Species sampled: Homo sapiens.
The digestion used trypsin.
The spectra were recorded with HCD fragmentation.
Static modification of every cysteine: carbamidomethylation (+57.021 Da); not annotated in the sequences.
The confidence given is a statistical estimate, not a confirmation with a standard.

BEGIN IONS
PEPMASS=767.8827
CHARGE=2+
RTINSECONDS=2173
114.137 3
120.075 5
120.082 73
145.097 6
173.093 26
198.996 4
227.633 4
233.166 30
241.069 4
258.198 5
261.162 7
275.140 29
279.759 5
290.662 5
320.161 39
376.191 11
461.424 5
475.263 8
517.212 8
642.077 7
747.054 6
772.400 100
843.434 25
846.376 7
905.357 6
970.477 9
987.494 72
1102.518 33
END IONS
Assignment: TAFIN(+0.98)GSAPAEVNSR (0.99)
Modifications: deamidation on N5
Molecular formula: C65H103N19O24
Calculated mass: 1533.7423 Da
Mass error: +5.5 ppm
Bond coverage: 8 of 14
Protein: Sodium/potassium/calcium exchanger 5 (SLC24A5, Q71RS6)
Location: 422-436
Ions assigned: 772.400 (y7), 120.082 (F immonium), 987.494 (y10), 320.161 (b3), 1102.518 (y11), 233.166 (internal FI-CO), 173.093 (b2), 843.434 (y8), 376.191 (y3), 475.263 (y4), 261.162 (internal FI), 145.097 (a2)